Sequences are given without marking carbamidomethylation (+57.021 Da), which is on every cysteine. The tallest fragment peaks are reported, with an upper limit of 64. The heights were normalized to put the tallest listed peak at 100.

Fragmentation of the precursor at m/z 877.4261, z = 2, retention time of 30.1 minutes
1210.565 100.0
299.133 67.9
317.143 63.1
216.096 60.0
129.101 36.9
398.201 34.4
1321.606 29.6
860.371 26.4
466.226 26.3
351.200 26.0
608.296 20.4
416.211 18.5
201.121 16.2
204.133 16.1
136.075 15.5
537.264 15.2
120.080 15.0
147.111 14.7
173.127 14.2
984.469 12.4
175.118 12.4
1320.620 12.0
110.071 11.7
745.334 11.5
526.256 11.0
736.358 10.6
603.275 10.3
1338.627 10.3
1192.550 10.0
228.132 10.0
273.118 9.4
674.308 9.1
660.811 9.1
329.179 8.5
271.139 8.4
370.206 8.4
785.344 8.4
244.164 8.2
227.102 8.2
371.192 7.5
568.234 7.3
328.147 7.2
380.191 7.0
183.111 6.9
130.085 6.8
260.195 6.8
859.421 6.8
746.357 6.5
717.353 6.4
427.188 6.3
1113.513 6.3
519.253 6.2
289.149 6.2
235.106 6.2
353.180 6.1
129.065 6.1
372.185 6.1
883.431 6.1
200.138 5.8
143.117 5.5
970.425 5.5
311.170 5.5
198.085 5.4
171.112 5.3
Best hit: TNTVQPETFQAAN[+0.9840]FGK - confident
Mods: deamidation on N13
Formula: C77H116N20O27
Precursor mass error: +3.3 ppm
Matched intensity: 78%
Fragment annotation:
F immonium 120.08
y1-H2O 129.10
y1-NH3 130.09
y1 147.11
internal TV-CO 173.13
internal TV-H2O 183.11
b2-H2O 198.09
internal VQ-CO 200.14
internal TV 201.12
y2 204.13
b2 216.10
internal PE 227.10
internal VQ 228.13
internal QAA 271.14
a3 289.15
b3-H2O 299.13
internal TVQ-H2O 311.17
b3 317.14
internal PET 328.15
internal TVQ 329.18
y3 351.20
b4-H2O 398.20
b4 416.21
y4 466.23
b5-H2O 526.26
y5 537.26
internal PETFQ 603.28
y6 608.30
y12-H2O^2 660.81
internal PETFQA 674.31
y7 736.36
y8 883.43
y9 984.47
y10 1113.51
y11-H2O 1192.55
y11 1210.57
y12-H2O 1320.62
y12-NH3 1321.61
y12 1338.63

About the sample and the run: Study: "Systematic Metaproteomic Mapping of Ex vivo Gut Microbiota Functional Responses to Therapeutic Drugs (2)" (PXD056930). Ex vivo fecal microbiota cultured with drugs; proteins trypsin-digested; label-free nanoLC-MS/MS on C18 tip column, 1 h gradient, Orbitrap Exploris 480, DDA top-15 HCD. Recorded for this sample: organism: human gut metagenome; material: feces (ex vivo cultured gut microbiota). Peptides were produced with trypsin as the protease. The peptide ions were fragmented by HCD; the mass spectrometer was Orbitrap Exploris 480.